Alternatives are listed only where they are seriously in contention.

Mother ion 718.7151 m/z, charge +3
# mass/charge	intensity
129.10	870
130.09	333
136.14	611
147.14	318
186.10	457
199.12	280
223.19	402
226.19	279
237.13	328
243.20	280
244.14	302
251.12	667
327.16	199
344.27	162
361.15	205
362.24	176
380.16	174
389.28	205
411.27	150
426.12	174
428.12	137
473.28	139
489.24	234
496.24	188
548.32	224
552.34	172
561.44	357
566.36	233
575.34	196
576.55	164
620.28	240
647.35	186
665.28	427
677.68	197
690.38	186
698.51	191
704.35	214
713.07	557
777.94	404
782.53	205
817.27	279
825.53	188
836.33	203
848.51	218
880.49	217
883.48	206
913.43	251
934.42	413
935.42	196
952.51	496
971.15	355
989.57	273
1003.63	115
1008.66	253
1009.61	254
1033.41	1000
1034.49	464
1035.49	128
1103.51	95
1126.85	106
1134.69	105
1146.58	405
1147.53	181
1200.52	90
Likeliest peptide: HLESVVTNKISEIEADLEK
Reliability: confident
Mods: none
Precursor mass error: +0.9 ppm
Explained intensity: 44%
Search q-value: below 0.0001
Peaks accounted for:
- y9, 1033.41
- y1-H2O, 129.10
- b2, 251.12
- y17++, 952.51
- y9 M+1, 1034.49
- b6, 665.28
- y10, 1146.58
- a2, 223.19
- b10++, 561.44
- y1, 147.14
- b5, 566.36
- b5-H2O, 548.32
- b8, 880.49
- y6, 704.35
- b16++, 883.48
- y3, 389.28
- y5, 575.34
- b9-NH3++ or b9-H2O++, 496.24
- b6-H2O, 647.35
- y10 M+1, 1147.53
- b3, 380.16
- b10-H2O++, 552.34

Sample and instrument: Enzyme used for proteolysis: trypsin. The measurements used Orbitrap Fusion as the mass spectrometer and HCD for fragmentation. The fragment scans are low resolution (about ±0.5 m/z).